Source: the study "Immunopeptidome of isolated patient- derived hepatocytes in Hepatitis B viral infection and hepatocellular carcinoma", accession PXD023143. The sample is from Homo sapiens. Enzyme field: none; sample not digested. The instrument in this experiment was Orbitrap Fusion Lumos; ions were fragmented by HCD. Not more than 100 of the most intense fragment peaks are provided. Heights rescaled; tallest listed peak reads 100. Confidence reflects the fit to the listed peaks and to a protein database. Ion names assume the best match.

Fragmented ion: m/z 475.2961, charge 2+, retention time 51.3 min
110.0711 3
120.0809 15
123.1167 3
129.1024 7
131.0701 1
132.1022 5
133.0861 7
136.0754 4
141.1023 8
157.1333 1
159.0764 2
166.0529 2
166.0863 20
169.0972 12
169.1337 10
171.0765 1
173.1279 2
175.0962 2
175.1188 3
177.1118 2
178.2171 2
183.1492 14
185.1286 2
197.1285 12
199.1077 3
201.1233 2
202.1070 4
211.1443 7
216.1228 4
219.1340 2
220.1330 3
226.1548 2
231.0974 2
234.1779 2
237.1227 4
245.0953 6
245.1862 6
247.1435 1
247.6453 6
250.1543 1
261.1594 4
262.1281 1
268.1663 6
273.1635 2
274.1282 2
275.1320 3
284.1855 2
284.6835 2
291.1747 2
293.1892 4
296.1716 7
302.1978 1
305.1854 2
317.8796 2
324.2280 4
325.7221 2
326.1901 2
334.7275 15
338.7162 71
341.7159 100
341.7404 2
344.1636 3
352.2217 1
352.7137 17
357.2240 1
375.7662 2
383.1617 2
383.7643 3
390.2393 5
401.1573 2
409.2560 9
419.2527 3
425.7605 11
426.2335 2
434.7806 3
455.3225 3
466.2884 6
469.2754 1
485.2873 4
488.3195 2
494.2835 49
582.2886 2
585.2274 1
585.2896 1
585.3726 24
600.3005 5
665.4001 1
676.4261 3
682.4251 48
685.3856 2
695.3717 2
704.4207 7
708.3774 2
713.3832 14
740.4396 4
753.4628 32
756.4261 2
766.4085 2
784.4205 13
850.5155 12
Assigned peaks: y6++ at 341.7159; y6+ at 682.4251; y7+ at 753.4628; y5+ at 585.3726; y8+ at 850.5155; b2+ at 197.1285; y8++ at 425.7605; a2+ at 169.1337; b3+ at 268.1663; parent-H2O++ at 466.2884; y5++ at 293.1892; y1+ at 175.1188; y5-H2O++ at 284.1855; y4+ at 488.3195; b3-H2O+ at 250.1543; y6-NH3+ at 665.4001
First choice: VPAPPTVLR
Probability correct: 0.99
Competing matches: nothing close
Modifications: none
Molecular formula: C44H76N12O11
Precursor mass error: +2.1 ppm
Share of listed intensity explained: 37%
Bond coverage: 6 of 8
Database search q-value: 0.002
Protein: WD repeat-containing protein 13 (WDR13, Q9H1Z4)
Protein's organism: Homo sapiens
Precursor neutral mass: 948.578 Da